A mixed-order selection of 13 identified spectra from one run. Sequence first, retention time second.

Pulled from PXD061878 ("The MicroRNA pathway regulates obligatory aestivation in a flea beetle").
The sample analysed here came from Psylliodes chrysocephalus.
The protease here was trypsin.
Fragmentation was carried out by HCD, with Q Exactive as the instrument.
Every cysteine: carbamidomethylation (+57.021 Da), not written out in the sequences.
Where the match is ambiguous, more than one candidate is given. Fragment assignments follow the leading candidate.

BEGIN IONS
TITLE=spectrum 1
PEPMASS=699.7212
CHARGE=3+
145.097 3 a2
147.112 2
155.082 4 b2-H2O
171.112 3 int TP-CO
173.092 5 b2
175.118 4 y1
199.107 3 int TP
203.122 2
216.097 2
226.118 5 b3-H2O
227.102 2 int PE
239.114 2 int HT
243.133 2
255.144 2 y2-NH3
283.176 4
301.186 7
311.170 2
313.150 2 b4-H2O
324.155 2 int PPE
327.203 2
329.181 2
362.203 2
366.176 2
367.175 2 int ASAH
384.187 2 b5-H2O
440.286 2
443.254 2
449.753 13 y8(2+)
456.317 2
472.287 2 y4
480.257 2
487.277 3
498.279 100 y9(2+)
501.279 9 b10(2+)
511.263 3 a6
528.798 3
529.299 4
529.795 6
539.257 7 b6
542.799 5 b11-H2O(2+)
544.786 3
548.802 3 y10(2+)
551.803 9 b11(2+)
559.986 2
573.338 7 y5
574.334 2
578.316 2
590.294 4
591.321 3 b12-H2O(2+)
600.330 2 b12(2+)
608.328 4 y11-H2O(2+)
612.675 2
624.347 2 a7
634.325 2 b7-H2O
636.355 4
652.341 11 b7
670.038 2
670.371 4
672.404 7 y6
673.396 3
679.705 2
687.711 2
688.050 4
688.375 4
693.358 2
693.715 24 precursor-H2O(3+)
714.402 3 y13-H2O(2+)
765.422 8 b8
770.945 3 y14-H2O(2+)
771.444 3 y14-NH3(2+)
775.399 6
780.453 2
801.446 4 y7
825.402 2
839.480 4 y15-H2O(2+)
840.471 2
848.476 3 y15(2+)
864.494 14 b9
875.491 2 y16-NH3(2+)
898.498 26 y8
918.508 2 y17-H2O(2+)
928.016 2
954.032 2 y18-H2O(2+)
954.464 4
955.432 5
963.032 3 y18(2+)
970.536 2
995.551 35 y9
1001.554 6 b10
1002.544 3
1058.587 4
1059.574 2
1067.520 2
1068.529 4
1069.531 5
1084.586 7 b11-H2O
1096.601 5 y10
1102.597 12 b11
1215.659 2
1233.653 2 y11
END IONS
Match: ATASAHIIVHTPPEVTVTPR [confident]
RT (min): 29.7

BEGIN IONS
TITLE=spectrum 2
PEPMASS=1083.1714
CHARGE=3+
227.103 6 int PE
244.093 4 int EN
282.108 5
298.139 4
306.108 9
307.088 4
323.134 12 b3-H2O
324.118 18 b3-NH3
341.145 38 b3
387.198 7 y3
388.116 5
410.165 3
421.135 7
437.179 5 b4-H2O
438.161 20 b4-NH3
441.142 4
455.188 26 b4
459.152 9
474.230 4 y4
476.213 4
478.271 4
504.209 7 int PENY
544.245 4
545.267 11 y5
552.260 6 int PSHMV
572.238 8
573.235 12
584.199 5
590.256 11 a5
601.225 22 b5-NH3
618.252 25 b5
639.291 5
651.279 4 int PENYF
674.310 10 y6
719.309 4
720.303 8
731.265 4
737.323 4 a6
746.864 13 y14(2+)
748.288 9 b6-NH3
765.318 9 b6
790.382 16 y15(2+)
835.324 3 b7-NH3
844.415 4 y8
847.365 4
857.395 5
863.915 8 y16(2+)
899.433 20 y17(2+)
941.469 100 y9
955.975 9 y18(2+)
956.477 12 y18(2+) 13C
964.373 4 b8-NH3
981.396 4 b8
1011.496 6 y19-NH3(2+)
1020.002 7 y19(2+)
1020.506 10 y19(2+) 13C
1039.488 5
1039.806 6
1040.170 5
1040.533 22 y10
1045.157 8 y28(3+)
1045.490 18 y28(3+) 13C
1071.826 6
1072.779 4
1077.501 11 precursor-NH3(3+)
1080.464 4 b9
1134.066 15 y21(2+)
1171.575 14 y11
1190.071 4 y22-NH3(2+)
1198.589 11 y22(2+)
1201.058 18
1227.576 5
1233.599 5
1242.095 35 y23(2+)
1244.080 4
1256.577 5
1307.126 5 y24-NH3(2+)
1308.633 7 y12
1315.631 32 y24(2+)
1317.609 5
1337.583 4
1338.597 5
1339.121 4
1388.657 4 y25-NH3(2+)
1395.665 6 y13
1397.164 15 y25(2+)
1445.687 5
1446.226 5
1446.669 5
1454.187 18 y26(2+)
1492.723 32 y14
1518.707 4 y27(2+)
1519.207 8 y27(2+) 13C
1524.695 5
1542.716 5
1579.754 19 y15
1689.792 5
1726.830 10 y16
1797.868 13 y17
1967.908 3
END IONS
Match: NPENYFSEVEQIAFSPSHMVPGIEASPDR [confident]
RT (min): 78.7

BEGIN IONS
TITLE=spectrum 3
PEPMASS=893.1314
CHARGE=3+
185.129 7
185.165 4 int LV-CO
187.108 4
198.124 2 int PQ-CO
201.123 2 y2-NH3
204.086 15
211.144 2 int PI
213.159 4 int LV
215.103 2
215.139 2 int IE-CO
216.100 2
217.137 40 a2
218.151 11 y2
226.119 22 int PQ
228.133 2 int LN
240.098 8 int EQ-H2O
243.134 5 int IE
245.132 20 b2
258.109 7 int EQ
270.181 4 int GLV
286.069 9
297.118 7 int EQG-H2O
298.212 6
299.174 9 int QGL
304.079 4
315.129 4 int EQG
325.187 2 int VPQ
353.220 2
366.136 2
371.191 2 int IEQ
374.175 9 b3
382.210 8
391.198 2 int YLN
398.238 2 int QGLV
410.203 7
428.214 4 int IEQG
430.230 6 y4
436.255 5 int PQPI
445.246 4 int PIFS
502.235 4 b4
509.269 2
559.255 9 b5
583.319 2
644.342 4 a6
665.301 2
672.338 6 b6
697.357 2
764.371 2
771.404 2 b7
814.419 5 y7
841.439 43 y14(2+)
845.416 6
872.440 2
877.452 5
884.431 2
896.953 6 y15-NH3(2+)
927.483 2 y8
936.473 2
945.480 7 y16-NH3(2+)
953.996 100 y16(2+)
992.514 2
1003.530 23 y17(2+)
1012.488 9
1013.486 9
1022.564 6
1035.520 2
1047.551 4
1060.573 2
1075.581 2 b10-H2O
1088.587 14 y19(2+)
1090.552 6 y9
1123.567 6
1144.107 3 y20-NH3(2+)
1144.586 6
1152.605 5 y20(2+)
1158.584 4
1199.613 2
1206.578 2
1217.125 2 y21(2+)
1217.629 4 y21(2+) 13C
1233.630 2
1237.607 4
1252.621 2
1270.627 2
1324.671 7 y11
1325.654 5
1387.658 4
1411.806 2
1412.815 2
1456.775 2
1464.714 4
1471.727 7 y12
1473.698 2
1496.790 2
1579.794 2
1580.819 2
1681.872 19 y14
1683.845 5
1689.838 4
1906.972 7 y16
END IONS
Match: MIEQGLVPQPIFSFYLNRNPDAK [confident]
RT (min): 72.7

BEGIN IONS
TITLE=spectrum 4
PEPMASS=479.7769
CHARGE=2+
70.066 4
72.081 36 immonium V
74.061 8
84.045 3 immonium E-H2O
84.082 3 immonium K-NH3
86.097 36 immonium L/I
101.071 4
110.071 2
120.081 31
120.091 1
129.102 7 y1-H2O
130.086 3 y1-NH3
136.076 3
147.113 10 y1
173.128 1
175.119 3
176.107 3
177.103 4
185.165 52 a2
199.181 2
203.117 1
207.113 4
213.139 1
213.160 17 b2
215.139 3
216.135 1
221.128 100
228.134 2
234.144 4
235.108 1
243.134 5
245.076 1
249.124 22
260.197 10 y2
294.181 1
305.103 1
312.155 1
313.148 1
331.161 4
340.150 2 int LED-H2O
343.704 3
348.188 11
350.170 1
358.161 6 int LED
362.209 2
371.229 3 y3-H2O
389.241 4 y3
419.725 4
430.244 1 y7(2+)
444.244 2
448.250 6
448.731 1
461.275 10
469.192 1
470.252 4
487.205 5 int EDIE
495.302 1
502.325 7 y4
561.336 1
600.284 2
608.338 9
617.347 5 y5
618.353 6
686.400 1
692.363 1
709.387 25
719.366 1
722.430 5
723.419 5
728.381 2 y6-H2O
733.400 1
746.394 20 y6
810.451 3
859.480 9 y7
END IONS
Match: VLEDIELK [confident]
RT (min): 35.9

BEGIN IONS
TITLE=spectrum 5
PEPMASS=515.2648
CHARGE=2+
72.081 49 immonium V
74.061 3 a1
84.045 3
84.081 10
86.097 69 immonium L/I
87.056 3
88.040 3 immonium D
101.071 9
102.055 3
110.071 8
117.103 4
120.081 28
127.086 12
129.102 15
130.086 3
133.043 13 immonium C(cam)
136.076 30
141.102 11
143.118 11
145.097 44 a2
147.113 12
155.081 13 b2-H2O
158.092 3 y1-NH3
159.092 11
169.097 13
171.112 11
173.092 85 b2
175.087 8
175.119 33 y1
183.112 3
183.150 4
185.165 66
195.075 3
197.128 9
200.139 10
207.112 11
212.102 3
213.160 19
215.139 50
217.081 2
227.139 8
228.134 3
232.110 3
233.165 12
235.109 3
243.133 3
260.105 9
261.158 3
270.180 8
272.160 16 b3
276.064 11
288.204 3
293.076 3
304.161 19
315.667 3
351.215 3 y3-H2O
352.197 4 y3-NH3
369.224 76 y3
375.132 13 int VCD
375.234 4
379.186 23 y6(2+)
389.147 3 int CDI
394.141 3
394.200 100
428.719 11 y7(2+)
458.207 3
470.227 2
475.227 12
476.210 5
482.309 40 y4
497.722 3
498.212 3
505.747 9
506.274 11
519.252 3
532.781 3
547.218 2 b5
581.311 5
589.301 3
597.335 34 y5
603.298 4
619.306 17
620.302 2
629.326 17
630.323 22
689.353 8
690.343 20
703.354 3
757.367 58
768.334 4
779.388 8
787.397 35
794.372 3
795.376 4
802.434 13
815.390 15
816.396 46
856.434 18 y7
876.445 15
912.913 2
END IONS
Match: TAVCDIPPR with an M+1 precursor [probable]
Likely interfering peptide: EIPAEDSIR [z=2] - b2 243.133, y2 288.204, y3 375.234, y5 619.306, y6 690.343, y7 787.397
RT (min): 22.8

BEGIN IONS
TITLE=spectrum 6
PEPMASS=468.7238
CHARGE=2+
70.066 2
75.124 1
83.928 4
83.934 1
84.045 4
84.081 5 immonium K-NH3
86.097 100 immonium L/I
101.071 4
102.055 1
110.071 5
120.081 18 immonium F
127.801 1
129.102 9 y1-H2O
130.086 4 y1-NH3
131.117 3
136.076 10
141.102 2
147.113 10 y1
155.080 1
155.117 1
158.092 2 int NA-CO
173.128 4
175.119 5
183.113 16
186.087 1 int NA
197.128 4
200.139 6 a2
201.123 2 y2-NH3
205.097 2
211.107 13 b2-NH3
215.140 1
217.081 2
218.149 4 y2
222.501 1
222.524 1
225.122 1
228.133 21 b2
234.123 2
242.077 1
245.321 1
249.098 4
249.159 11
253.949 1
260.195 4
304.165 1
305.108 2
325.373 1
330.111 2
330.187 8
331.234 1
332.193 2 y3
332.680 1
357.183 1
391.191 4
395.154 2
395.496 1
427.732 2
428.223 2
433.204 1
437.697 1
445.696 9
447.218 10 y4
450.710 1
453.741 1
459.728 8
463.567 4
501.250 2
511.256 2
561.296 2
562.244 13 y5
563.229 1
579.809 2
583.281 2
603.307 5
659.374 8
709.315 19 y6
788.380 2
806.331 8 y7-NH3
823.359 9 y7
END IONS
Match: LNFDDNAK [confident]
RT (min): 19.8

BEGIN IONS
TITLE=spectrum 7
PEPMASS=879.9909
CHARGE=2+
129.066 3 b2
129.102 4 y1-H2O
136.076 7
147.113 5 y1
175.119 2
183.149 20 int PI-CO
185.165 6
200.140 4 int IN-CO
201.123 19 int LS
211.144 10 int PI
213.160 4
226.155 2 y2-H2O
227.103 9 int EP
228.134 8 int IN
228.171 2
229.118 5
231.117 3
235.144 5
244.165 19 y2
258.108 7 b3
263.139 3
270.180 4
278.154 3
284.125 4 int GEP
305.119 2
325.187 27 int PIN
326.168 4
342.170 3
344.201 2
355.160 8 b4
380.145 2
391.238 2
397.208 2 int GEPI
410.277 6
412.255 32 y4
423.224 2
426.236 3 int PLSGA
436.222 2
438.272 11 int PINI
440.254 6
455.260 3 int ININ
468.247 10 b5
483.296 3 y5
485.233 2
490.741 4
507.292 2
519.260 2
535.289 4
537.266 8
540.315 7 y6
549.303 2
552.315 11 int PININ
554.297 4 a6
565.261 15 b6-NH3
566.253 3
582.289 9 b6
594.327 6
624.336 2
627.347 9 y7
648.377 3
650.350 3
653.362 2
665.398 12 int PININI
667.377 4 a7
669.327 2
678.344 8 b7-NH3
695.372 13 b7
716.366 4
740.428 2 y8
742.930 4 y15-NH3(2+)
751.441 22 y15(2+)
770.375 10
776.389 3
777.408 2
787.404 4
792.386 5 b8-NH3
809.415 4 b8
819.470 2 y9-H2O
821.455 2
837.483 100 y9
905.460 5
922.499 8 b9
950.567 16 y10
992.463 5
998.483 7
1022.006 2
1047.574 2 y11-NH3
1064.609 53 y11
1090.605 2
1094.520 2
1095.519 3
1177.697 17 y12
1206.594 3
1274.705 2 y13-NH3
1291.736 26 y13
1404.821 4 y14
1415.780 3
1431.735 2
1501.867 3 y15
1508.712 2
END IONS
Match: AGEPININIPLSGAPAPK [confident]
RT (min): 58.4

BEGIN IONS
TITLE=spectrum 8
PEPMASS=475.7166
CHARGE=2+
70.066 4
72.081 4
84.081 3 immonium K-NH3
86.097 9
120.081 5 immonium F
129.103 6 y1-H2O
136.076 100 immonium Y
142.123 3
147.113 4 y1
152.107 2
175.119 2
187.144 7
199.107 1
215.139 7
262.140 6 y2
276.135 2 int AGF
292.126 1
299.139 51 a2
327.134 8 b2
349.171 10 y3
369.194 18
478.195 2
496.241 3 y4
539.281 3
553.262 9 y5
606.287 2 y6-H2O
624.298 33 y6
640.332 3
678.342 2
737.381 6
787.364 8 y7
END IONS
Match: YYAGFSDK [confident]
RT (min): 21.8

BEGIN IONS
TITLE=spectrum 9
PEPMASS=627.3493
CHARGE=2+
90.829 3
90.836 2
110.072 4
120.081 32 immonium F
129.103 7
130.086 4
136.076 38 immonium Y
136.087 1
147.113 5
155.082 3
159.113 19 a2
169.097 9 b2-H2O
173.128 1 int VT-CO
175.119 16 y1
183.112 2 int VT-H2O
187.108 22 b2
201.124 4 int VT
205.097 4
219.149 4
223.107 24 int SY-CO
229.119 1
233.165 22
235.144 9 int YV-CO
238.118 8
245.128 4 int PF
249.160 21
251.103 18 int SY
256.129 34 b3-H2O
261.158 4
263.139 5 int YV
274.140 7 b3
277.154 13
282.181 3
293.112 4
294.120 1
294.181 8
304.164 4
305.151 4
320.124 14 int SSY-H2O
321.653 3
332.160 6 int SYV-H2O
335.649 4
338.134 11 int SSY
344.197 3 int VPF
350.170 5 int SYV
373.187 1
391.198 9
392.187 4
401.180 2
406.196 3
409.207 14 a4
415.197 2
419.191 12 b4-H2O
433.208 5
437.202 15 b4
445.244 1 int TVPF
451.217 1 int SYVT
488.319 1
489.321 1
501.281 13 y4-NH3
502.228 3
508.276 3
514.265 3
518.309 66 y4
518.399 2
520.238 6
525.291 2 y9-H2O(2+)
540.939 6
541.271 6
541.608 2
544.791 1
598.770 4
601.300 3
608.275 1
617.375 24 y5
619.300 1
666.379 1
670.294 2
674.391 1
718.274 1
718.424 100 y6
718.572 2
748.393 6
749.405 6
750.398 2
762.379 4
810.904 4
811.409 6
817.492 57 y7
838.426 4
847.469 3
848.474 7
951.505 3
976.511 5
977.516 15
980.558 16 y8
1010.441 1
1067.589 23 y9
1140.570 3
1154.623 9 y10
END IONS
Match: VSSYVTVPFVR [confident]
RT (min): 50.1

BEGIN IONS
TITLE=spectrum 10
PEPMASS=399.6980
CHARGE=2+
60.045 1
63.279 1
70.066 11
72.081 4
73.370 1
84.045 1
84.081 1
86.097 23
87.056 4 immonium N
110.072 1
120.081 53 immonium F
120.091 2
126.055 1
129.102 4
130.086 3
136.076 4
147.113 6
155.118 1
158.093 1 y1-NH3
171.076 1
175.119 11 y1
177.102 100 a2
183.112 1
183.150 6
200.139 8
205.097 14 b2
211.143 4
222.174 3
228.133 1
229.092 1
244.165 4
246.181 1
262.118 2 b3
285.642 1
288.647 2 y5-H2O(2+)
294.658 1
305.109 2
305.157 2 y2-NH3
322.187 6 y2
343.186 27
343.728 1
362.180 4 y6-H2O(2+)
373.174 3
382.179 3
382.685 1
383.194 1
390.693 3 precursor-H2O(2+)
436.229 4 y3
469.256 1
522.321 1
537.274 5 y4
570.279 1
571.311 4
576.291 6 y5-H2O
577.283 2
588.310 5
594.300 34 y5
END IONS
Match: GFGTNFR [confident]
RT (min): 22.9

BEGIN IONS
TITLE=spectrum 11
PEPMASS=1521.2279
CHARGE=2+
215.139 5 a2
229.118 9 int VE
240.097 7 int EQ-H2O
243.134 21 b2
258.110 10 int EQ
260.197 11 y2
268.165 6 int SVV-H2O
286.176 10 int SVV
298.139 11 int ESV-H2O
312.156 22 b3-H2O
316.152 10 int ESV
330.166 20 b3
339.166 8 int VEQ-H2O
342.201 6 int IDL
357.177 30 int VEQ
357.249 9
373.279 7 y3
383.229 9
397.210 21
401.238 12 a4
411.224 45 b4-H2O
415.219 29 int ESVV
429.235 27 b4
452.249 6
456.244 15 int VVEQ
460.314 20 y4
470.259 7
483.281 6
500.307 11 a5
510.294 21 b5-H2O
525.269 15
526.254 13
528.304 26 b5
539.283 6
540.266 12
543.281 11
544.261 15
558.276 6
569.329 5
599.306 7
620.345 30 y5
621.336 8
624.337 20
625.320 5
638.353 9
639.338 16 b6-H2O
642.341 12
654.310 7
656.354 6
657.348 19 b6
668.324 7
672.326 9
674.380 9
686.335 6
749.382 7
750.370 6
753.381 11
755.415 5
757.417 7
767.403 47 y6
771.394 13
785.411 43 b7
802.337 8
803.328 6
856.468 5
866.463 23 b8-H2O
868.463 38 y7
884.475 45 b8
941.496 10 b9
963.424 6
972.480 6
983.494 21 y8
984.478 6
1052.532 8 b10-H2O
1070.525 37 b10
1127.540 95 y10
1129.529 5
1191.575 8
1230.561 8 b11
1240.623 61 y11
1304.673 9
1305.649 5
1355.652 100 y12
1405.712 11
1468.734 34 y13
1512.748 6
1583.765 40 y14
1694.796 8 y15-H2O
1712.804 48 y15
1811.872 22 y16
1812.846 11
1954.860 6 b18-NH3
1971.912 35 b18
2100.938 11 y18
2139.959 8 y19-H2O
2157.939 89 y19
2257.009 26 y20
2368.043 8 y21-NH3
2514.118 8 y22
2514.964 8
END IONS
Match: IESVVEQVGECVEDIDLGSDTFCSLIK [confident]
RT (min): 84.2

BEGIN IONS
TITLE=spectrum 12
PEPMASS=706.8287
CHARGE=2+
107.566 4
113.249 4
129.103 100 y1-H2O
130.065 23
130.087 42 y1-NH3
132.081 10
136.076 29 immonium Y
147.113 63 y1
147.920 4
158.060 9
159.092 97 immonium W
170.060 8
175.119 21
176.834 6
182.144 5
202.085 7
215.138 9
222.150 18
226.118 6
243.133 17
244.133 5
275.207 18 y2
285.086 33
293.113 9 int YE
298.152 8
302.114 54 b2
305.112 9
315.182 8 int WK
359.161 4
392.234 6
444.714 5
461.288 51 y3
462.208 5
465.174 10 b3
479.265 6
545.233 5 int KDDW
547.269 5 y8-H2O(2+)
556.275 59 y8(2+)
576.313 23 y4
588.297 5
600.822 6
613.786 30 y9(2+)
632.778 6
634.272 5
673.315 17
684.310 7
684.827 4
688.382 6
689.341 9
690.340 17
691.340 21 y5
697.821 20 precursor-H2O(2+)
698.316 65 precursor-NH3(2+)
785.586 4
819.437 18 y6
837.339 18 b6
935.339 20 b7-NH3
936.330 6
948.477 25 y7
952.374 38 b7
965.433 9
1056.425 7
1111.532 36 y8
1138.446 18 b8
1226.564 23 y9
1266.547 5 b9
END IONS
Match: WDYEKDDWKK [confident]
RT (min): 21.4

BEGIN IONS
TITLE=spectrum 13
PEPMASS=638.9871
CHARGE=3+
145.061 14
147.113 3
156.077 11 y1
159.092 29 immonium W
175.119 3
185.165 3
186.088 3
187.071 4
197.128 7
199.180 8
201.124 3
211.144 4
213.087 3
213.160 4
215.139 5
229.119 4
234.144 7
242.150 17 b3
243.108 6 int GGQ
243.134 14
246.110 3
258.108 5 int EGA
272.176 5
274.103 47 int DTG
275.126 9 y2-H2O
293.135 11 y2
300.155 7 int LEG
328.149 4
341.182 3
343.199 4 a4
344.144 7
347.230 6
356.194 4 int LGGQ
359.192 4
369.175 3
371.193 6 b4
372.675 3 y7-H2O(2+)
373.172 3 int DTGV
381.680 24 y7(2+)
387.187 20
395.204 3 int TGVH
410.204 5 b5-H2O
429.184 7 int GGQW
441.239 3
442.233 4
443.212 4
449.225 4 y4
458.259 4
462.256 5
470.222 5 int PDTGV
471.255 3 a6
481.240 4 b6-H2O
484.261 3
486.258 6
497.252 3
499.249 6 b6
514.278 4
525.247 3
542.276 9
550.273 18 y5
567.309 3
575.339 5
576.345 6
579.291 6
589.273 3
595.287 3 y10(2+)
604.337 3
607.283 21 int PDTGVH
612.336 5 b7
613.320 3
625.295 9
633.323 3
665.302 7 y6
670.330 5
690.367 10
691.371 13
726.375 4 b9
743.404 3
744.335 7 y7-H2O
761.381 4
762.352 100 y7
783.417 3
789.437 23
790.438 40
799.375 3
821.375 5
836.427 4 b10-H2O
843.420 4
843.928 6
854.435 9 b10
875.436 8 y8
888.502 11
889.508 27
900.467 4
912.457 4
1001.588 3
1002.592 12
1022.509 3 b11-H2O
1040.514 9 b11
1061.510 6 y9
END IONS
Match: GALEGALGGQWIPDTGVHH [confident]
RT (min): 54.2